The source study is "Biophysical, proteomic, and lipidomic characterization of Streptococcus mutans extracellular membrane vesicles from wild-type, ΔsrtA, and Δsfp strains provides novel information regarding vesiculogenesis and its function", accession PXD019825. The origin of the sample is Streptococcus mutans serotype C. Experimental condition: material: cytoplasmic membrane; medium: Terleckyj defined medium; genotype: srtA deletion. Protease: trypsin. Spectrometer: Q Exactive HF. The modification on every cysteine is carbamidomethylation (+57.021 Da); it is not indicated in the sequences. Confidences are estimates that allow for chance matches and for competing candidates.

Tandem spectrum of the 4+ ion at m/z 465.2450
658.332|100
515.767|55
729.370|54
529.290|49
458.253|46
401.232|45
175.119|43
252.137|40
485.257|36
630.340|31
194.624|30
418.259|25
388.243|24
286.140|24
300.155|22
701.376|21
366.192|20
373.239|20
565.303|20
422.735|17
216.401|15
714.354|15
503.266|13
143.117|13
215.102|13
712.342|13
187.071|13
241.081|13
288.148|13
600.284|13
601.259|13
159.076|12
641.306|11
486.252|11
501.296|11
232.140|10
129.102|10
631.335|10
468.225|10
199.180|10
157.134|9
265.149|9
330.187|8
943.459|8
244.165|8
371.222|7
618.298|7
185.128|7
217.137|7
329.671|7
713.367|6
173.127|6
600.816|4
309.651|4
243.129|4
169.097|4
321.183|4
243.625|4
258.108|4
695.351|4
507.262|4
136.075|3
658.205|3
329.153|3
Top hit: VAVVCTTGRGTAHMIER [35%]
Measured neutral mass: 1856.951 Da
Ion assignments:
143.117 → a2
175.119 → y1
529.290 → b5
630.340 → b6
712.342 → b14-H2O++
713.367 → b7-H2O